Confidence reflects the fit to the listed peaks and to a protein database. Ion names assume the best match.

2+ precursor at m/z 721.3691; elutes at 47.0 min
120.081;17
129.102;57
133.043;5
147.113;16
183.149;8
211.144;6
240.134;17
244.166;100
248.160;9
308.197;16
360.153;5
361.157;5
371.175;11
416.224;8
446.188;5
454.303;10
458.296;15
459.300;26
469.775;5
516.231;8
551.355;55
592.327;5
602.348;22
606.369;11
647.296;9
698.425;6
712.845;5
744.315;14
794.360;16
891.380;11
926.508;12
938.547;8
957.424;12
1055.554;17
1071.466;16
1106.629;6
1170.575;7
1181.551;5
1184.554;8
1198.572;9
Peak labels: 147.113 -> y1 +K; 244.166 -> y2 +P; 454.303 -> y4 +PL; 551.355 -> y5 +P; 698.425 -> y6 +F; 926.508 -> y8 +NN; 1055.554 -> y9 +E; 592.327 -> y10++ +K; 516.231 -> b4; 744.315 -> b6 +NN; 891.380 -> b7 +F; 1198.572 -> b10 +PPL; 129.102 -> y1-H2O; 1181.551 -> b10-NH3; 1170.575 -> a10; 183.149 -> int PL-CO; 211.144 -> int PL; 308.197 -> int PPL; 120.081 -> imm F
Suggested sequence: (ac)-SEKENNFPPLPK
Match probability: 0.99
Other possibilities: none in contention
Modifications: acetylation on the N-terminus | Theoretical neutral mass: 1440.7249 Da | Error: -0.9 ppm | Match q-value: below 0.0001 | Species: Homo sapiens | Order not fixed by the main ion series: S1-E2, P9-L10

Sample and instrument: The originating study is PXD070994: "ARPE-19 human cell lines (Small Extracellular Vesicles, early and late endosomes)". Taxonomy: Homo sapiens. Sample conditions: strain: ARPE-19; material: late endosomes; genotype: wild type. Proteins were subjected to digestion with trypsin. Data acquired on Q Exactive HF.